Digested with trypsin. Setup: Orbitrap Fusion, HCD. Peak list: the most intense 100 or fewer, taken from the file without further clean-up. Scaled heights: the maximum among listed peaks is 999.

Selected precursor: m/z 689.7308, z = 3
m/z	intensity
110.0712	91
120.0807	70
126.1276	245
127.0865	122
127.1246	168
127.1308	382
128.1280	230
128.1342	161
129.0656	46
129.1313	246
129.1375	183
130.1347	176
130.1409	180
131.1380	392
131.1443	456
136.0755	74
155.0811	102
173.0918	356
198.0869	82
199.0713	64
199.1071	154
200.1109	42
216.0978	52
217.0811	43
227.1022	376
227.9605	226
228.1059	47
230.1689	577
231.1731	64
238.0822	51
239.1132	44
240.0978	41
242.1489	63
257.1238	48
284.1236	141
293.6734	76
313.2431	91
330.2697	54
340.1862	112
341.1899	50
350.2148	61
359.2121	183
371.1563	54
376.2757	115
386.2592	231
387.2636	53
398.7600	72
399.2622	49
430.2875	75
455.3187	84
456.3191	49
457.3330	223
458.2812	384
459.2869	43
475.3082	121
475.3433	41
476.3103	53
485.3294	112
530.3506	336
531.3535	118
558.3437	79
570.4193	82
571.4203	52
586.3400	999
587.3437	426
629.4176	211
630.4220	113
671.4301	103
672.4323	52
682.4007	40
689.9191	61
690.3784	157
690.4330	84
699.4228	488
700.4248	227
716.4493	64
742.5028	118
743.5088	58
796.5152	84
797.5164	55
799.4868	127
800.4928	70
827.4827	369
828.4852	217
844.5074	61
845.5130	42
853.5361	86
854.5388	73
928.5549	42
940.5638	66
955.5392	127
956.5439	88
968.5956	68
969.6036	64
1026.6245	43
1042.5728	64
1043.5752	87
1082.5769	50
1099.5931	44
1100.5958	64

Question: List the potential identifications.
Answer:
1) [TMT6plex]-EVQLQQSGPELVK[TMT6plex]PG (prob. 99%)

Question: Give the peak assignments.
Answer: 173.0918 (y2), 530.3506 (y3), 629.4176 (y4), 742.5028 (y5), 968.5956 (y7), 359.2121 (b1), 458.2812 (b2), 586.3400 (b3), 699.4228 (b4), 827.4827 (b5), 955.5392 (b6), 1042.5728 (b7), 1099.5931 (b8), 155.0811 (y2-18), 853.5361 (y6-18), 682.4007 (b4-17), 1082.5769 (b8-17), 430.2875 (a2), 558.3437 (a3), 671.4301 (a4), 799.4868 (a5), 198.0869 (QS-18 internal), 199.1071 (PE-28 internal), 216.0978 (QS internal), 227.1022 (PE internal), 242.1489 (QL internal), 257.1238 (QQ internal), 284.1236 (GPE internal), 340.1862 (PEL internal), 371.1563 (SGPE internal), 455.3187 (K[TMT6plex]P internal), 457.3330 (VK[TMT6plex] internal), 570.4193 (LVK[TMT6plex] internal), 796.5152 (PELVK[TMT6plex] internal), 230.1689 (tag ion), 126.1276 (tag reporter), 127.1246 (tag reporter), 127.1308 (tag reporter), 128.1280 (tag reporter), 128.1342 (tag reporter), 129.1313 (tag reporter), 129.1375 (tag reporter), 130.1347 (tag reporter), 130.1409 (tag reporter), 131.1380 (tag reporter), 131.1443 (tag reporter), 200.1109 (PE-28 internal isotope), 228.1059 (PE internal isotope), 231.1731 (tag ion isotope), 341.1899 (PEL internal isotope), 456.3191 (K[TMT6plex]P internal isotope), 459.2869 (b2 isotope), 531.3535 (y3 isotope), 571.4203 (LVK[TMT6plex] internal isotope), 587.3437 (b3 isotope), 630.4220 (y4 isotope), 672.4323 (a4 isotope), 700.4248 (b4 isotope), 743.5088 (y5 isotope), 797.5164 (PELVK[TMT6plex] internal isotope), 800.4928 (a5 isotope), 828.4852 (b5 isotope), 854.5388 (y6-18 isotope), 956.5439 (b6 isotope), 969.6036 (y7 isotope)

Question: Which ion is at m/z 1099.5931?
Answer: mz=1099.5931; ion=b8; description=the first 8 residues (EVQLQQSG), charge 1+